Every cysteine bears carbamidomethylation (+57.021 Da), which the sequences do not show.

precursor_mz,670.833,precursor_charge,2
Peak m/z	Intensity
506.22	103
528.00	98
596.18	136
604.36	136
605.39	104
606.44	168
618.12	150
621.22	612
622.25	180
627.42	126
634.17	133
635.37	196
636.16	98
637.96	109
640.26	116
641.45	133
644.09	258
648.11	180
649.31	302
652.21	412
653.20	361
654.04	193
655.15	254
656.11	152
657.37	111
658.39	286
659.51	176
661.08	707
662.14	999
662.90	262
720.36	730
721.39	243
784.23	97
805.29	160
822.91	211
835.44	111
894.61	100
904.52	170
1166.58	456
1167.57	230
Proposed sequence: RGYEDAIVFDR
Confidence: 99%
PTMs: none | Elemental formula: C59H89N17O19 | Calculated monoisotopic mass: 1339.6521 Da | Intensity explained: 44% | Bonds covered: 6 of 10 | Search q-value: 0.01 | Protein: Pleckstrin homology domain containing A7 (Plekha7, A0A8I6A1V7) | Protein positions: 278-288 | Organism: Rattus norvegicus | Residues whose order the peaks leave open: R1-E4, F9-D10
Labelled peaks: b_4+ = 506.22 | b_5+ = 621.22 | b_5+ M+1 = 622.25 | y_5+ = 649.31 | p-H2O++ = 662.14 | y_6+ = 720.36 | y_6+ M+1 = 721.39 | b_7+ = 805.29 | y_7+ = 835.44 | b_8+ = 904.52 | b_10+ = 1166.58 | b_10+ M+1 = 1167.57

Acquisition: The sample material stems from Rattus norvegicus. Sample details: strain: A10 (ATCC CRL-1476); material: aortic vascular smooth muscle cells; medium: high glucose DMEM with 10% fetal bovine serum; treatment: anti-beta-catenin antibody pull-down; extract: immunoprecipitate eluate. Digestion protease: trypsin. Mass spectrometer: LTQ Orbitrap Elite. Fragmentation method: CID. Fragment m/z values are accurate only to about 0.5.